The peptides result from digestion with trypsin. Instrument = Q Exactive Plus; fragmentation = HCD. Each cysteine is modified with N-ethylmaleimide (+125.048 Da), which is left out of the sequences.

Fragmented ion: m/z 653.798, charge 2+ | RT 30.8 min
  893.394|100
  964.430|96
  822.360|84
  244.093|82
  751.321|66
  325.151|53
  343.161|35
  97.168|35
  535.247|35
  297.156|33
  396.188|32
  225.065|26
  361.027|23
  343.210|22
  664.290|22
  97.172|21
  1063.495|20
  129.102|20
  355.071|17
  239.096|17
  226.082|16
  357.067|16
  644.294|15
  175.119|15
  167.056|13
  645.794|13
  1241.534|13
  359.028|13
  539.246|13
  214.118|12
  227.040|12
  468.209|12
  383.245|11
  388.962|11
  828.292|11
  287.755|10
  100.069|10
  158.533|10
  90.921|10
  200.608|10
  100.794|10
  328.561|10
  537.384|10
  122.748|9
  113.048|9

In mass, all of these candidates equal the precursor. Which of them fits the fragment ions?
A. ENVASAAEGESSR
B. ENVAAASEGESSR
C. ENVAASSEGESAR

Option B, ENVAAASEGESSR. How many b and y ions does each candidate match? 8 for A, 10 for B and 7 for C.

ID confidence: 99%
Peak assignments: 175.12: y1, 535.25: y5, 664.29: y6, 751.32: y7, 822.36: y8, 893.39: y9, 964.43: y10, 1063.50: y11, 244.09: b2, 343.16: b3, 226.08: b2-H2O, 325.15: b3-H2O, 396.19: b4-H2O, 468.21: b5-NH3, 539.25: b6-NH3, 214.12: int. NV